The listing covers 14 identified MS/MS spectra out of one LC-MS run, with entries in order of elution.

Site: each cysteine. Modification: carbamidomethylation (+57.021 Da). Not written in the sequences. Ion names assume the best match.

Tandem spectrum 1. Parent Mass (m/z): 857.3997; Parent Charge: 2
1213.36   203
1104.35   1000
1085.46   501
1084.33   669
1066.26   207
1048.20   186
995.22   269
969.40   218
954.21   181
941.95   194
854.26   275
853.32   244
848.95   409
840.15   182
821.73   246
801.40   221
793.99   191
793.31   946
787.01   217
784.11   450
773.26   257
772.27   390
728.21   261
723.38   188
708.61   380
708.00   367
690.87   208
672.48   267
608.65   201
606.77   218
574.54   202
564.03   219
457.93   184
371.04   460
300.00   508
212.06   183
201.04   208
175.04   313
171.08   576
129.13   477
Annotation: {"y6": 854.26, "y7 +D": 969.40, "y8 +D": 1084.33, "y9^2 +K": 606.77, "y10^2 +M": 672.48, "y11^2 +A": 708.00, "y12^2 +E": 772.27, "y13^2 +V": 821.73, "b2 +AV": 171.08, "b3 +E": 300.00, "b4 +A": 371.04, "y8-H2O": 1066.26, "b7-NH3": 728.21, "y8 iso1": 1085.46}
Leading candidate: AVEAMKDDYECVRK
Confidence in the match: 99%
Matched intensity: 39% | Source protein: Integrator complex subunit 4 (IntS4, Q9W3E1) | Protein positions: 294-307 | Species: Drosophila melanogaster

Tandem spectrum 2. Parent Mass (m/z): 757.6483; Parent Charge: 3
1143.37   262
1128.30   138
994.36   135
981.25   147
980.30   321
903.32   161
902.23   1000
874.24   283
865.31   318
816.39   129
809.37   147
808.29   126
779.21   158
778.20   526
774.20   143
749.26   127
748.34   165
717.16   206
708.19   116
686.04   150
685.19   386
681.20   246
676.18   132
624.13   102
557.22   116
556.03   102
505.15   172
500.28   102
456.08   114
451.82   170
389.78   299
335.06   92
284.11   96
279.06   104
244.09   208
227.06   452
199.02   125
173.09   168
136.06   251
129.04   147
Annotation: {"y3 +GMK": 335.06, "y6 +SSD": 624.13, "y7 +G": 681.20, "y8 +P": 778.20, "y8^2": 389.78, "y9 +S": 865.31, "y10 +D": 980.30, "y11 +Y": 1143.37, "y13^2 +PE": 685.19, "b2 +SR": 244.09, "b4 +PD": 456.08, "b5 +T": 557.22, "b5^2": 279.06, "b6 +C": 717.16, "b7 +G": 774.20, "b8 +Q": 902.23, "b8^2": 451.82, "b9^2 +P": 500.28, "b10 +E": 1128.30, "y1-H2O": 129.04, "y13-H2O^2": 676.18, "b2-NH3": 227.06, "a8": 874.24, "immonium Y": 136.06, "y8 iso1": 779.21, "b8 iso1": 903.32, "y10 iso1": 981.25}
Leading candidate: SRPDTCGQPEYDSPGSSDGMK
Confidence in the match: 99%
Matched intensity: 79% | Source protein: Zinc finger 30C (zf30C, O44122) | Protein positions: 153-173 | Species: Drosophila melanogaster

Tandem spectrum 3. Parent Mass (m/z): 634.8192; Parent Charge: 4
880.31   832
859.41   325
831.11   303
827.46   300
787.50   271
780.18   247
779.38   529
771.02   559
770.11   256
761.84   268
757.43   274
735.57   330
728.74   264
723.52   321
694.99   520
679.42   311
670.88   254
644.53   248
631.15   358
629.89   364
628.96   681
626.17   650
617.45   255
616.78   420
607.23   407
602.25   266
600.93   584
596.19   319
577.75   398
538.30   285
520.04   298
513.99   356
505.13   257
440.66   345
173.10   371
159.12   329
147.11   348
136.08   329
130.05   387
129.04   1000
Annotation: {"y1 +K": 147.11, "y8": 880.31, "y20^3": 728.74, "b10^2": 577.75, "b14^2": 779.38, "b14^3": 520.04, "y1-H2O or b2^2": 129.04}
Leading candidate: KKPNLDKESNDSNSVSDM(+15.99)LAVTK
Confidence in the match: 90%
Matched intensity: 24% | Source protein: Bifunctional lysine-specific demethylase and histidyl-hydroxylase NO66 (NO66, Q7K4H4) | Protein positions: 31-53 | Species: Drosophila melanogaster

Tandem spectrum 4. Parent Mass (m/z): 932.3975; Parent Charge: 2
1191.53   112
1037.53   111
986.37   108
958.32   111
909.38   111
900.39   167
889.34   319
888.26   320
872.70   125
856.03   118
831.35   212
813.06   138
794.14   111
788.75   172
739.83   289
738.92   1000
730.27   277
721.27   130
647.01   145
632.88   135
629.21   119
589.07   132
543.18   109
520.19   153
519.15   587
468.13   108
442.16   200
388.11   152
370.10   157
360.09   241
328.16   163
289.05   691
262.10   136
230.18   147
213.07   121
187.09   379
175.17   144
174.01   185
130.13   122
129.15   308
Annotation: {"y2 +DK": 262.10, "y4 +PC": 519.15, "y7 +PSK": 831.35, "y8 +G": 888.26, "y11^2 +DNF": 632.88, "y13^2 +PD": 738.92, "b1 +(+42.01)-M": 174.01, "b2 +D": 289.05, "b3 +V": 388.11, "y1-H2O": 129.15, "y5-H2O": 629.21, "b3-H2O": 370.10, "b4-NH3": 468.13, "b8-H2O": 958.32, "a3": 360.09, "y4 iso1": 520.19}
Leading candidate: (+42.01)-MDVPDDNFGPSKPCDK
Confidence in the match: 99%
Matched intensity: 54% | Source protein: LD23158p (Dmel\CG2247, Q9VYW5) | Protein positions: 1-16 | Species: Drosophila melanogaster

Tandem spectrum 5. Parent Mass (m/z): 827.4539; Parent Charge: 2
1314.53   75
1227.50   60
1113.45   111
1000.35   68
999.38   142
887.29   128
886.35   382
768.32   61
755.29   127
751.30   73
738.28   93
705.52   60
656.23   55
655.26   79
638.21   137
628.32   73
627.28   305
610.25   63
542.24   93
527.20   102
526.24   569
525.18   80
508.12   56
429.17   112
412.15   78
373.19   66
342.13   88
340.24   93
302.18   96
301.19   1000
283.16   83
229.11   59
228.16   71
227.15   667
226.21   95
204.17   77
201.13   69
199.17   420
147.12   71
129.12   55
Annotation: {"y1 +K": 147.12, "y2 +G": 204.17, "y3 +P": 301.19, "y4 +Q": 429.17, "y5 +P": 526.24, "y6 +T": 627.28, "y7 +Q": 755.29, "y8 +M": 886.35, "y9 +L": 999.38, "y10 +N": 1113.45, "y11 +N": 1227.50, "y12 +S": 1314.53, "b2 +IL": 227.15, "b3 +L": 340.24, "b6 +SNN": 655.26, "b7 +L": 768.32, "y1-H2O": 129.12, "y3-H2O": 283.16, "y4-NH3": 412.15, "y5-H2O": 508.12, "y6-NH3": 610.25, "y7-NH3": 738.28, "y13-H2O^2": 705.52, "b6-NH3": 638.21, "b7-NH3": 751.30, "a2": 199.17, "y5 iso1": 527.20, "y6 iso1": 628.32, "y8 iso1": 887.29, "y9 iso1": 1000.35}
Leading candidate: ILLSNNLMQTPQPGK
Confidence in the match: 99%
Matched intensity: 88% | Source protein: Transcription factor Jra (Jra, P18289) | Protein positions: 98-112 | Species: Drosophila melanogaster

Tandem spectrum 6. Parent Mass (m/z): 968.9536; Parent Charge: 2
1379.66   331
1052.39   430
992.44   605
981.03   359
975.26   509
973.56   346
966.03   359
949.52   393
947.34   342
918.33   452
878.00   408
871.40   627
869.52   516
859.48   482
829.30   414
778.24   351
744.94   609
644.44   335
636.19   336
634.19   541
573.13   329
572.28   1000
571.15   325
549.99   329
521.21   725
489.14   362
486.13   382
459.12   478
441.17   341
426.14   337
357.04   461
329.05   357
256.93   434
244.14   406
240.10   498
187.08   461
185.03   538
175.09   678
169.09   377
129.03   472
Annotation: {"y4": 521.21, "y5 +I": 634.19, "y8 +NML": 992.44, "y11 +EEE": 1379.66, "y15^2": 918.33, "b4": 459.12, "y1-H2O": 129.03, "b2-H2O": 185.03, "b4-H2O": 441.17, "a2": 175.09}
Leading candidate: TTQQVEEENMLINEMK
Confidence in the match: 90%
Matched intensity: 29% | Source protein: DNA methyltransferase 1-associated protein 1 (DMAP1, Q7K3D8) | Protein positions: 234-249 | Species: Drosophila melanogaster

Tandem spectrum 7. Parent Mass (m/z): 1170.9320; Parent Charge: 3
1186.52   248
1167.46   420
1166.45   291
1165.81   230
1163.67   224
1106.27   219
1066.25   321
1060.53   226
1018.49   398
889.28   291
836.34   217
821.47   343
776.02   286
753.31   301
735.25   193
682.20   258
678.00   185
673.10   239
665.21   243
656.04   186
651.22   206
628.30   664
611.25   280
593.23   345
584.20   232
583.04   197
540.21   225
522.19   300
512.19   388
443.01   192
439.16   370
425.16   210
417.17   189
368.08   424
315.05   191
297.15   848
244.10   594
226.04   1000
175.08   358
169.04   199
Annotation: {"y1 +R": 175.08, "y3 +HL": 425.16, "y4 +S": 512.19, "y11": 1166.45, "y13^2 +ST": 678.00, "y15^2 +PV": 776.02, "y23^2": 1186.52, "y34^3": 1066.25, "b3 +AAT": 244.10, "b4 +A": 315.05, "b7 +PAG": 540.21, "b8 +A": 611.25, "b9 +A": 682.20, "b10 +A": 753.31, "b3-H2O": 226.04, "b7-H2O": 522.19, "b8-H2O": 593.23, "b9-NH3": 665.21, "b11-H2O": 836.34, "b20-H2O^2": 821.47}
Leading candidate: AATAPAGAAATAGASPSYTAITSPVSTPTSALANSHLR
Confidence in the match: 90%
Matched intensity: 52% | Source protein: Polycomb protein Scm (Scm, Q9VHA0) | Protein positions: 763-800 | Species: Drosophila melanogaster

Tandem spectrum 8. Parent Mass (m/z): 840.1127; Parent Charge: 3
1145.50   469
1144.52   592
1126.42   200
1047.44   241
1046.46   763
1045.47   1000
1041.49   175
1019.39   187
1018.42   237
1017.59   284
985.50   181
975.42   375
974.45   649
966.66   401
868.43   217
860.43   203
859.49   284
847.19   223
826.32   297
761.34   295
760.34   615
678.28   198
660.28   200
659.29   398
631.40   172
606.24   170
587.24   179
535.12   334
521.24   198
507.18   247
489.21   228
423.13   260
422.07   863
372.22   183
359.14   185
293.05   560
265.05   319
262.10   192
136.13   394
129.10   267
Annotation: {"y3 +VLK": 359.14, "y8": 868.43, "y10 +EE": 1126.42, "y16^2": 847.19, "y19^2 +PAA": 966.66, "b5": 587.24, "b8 +PAA": 826.32, "y1-H2O": 129.10, "b13-H2O^2": 631.40}
Leading candidate: AKEEEPAAPLVSGIEEAGMHIVLK
Confidence in the match: 90%
Matched intensity: 16% | Source protein: Protein penguin (peng, O61345) | Protein positions: 627-650 | Species: Drosophila melanogaster

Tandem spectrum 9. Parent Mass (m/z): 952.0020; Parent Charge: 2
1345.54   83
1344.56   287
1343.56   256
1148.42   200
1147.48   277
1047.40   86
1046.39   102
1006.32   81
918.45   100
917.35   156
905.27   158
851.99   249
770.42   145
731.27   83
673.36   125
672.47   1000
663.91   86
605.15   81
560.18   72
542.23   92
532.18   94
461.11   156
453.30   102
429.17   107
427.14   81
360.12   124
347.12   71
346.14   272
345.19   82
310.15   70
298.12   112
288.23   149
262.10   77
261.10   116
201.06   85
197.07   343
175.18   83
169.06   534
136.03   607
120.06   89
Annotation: {"y1 +R": 175.18, "y2 +L": 288.23, "y6": 731.27, "y7 +W": 917.35, "y8 +E": 1046.39, "y9 +T": 1147.48, "y11 +PV": 1343.56, "y11^2": 672.47, "y13^2 +PV": 770.42, "y14^2 +Y": 851.99, "b2 +LS": 201.06, "b4 +YP": 461.11, "b5 +V": 560.18, "b3-H2O": 346.14, "b5-H2O": 542.23, "a5": 532.18, "immonium Y": 136.03, "y7 iso1": 918.45, "y8 iso1": 1047.40, "y9 iso1": 1148.42}
Leading candidate: LSYPVPVTEWNVTELR
Confidence in the match: 99%
Matched intensity: 60% | Source protein: DNA-directed RNA polymerase I subunit RPA1 (RpI1, P91875) | Protein positions: 448-463 | Species: Drosophila melanogaster

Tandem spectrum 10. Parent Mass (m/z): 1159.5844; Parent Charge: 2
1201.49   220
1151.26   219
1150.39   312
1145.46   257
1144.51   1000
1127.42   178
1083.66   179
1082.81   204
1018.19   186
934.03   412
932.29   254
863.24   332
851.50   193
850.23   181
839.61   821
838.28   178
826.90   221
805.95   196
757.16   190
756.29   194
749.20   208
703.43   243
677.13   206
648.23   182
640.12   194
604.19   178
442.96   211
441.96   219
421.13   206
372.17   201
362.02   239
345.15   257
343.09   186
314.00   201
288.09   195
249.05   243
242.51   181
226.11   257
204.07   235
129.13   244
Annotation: {"y2 +LR": 288.09, "y3 +G": 345.15, "y5 +QM": 604.19, "y6 +V": 703.43, "y7 +C": 863.24, "y8 +A": 934.03, "y10 +PL": 1144.51, "b8": 932.29, "y10-NH3": 1127.42, "b3-H2O": 372.17, "a2": 249.05, "a3": 362.02, "a6": 648.23, "prec-H2O^2": 1150.39, "y10 iso1": 1145.46}
Leading candidate: EFLASQQQLEPLACVQMGLR
Confidence in the match: 90%
Matched intensity: 44% | Source protein: Fl(2)d-associated complex component (Flacc, Q9VWN4) | Protein positions: 1061-1080 | Species: Drosophila melanogaster

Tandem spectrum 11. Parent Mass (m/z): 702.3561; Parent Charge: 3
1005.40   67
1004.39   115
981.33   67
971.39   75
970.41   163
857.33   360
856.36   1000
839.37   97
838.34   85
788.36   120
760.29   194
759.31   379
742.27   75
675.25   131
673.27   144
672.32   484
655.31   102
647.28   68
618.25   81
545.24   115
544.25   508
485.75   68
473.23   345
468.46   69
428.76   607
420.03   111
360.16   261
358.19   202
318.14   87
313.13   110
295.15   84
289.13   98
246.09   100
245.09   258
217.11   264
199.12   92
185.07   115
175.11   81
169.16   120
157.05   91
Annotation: {"y1 +R": 175.11, "y2 +N": 289.13, "y3 +A": 360.16, "y4 +L": 473.23, "y5 +A": 544.25, "y6 +Q": 672.32, "y7 +S": 759.31, "y8 +P": 856.36, "y8^2": 428.76, "y9 +N": 970.41, "y9^2": 485.75, "b2 +LM": 245.09, "b3 +L": 358.19, "b5 +LM(+15.99)": 618.25, "b6 +G": 675.25, "b7 +L": 788.36, "b9 +SE": 1004.39, "y1-H2O": 157.05, "y6-NH3": 655.31, "y7-NH3": 742.27, "y8-H2O": 838.34, "y8-NH3": 839.37, "a2": 217.11, "a6": 647.28, "y5 iso1": 545.24, "y6 iso1": 673.27, "y7 iso1": 760.29, "y8 iso1": 857.33, "y9 iso1": 971.39, "b9 iso1": 1005.40}
Leading candidate: LMLLM(+15.99)GLSEMNPSQALANR
Confidence in the match: 98%
Matched intensity: 87% | Source protein: Integrator complex subunit 2 (IntS2, Q9VX31) | Protein positions: 230-248 | Species: Drosophila melanogaster

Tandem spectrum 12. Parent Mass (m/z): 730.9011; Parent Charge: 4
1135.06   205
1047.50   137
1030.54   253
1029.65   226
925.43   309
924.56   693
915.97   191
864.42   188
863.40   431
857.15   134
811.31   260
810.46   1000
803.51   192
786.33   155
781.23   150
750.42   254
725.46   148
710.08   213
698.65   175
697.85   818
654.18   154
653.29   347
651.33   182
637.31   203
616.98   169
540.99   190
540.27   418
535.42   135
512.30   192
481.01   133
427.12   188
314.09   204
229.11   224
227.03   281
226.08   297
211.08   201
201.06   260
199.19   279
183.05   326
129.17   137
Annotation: {"y6": 781.23, "y11^2": 697.85, "y13^2 +PQ": 810.46, "y15^2 +PM": 924.56, "y17^2 +PL": 1029.65, "y19^2 +PL": 1135.06, "b4": 427.12, "b6 +LL": 653.29, "b7 +P": 750.42, "b8 +L": 863.40, "b15-H2O^2": 803.51, "a2": 199.19, "a5": 512.30, "b5 or y4": 540.27, "b12^2 or y5-NH3": 651.33, "b6 iso1": 654.18, "b8 iso1": 864.42}
Leading candidate: LLAELLPLPLPMPQPLCDQLQQQHK
Confidence in the match: 99%
Matched intensity: 56% | Source protein: Protein virilizer (vir, Q9W1R5) | Protein positions: 1214-1238 | Species: Drosophila melanogaster

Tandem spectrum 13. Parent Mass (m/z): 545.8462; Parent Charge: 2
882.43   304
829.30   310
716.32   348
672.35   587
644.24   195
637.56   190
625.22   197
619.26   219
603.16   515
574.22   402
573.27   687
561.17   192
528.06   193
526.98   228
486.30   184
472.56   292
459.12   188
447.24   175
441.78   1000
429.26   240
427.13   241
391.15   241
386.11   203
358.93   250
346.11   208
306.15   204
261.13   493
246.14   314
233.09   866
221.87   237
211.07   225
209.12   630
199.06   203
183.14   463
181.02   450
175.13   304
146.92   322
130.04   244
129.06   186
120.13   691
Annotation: {"y1 +K": 146.92, "y2 +V": 246.14, "y3 +L": 358.93, "y5 +TL": 573.27, "y6 +V": 672.35, "y8 +PL": 882.43, "y8^2": 441.78, "b2 +(-17.03)-QP": 209.12, "b3 +P": 306.15, "b6 +LVT": 619.26, "y1-H2O": 129.06, "y1-NH3": 130.04, "a2": 181.02, "a4": 391.15}
Leading candidate: (-17.03)-QPPLVTLLVK
Confidence in the match: 99%
Matched intensity: 41%

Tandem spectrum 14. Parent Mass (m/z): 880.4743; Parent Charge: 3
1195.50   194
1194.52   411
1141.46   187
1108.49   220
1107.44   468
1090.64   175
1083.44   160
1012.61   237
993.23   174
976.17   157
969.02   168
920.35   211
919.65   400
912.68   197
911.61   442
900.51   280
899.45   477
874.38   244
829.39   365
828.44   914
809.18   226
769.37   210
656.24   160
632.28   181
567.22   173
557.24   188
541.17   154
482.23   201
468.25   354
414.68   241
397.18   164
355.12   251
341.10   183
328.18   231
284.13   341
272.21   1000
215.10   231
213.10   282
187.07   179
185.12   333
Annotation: {"y6": 632.28, "y8 +PV": 828.44, "y8^2": 414.68, "y9 +A": 899.45, "y10 +L": 1012.61, "b2 +VL": 213.10, "b3 +Q": 341.10, "b5 +SL": 541.17, "b6 +D": 656.24, "b7 +I": 769.37, "b23-H2O^2": 1194.52, "a2": 185.12, "prec-H2O^3": 874.38, "y8 iso1": 829.39, "y9 iso1": 900.51}
Leading candidate: VLQSLDISDNNLDAELAPVLTAISK
Confidence in the match: 90%
Matched intensity: 41%

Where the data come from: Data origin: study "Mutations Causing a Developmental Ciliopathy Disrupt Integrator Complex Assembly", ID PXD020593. Species in the dataset: Drosophila melanogaster and Homo sapiens. Protein cleavage by trypsin. These spectra were measured on Orbitrap Fusion. Fragment tolerance: 0.5 m/z.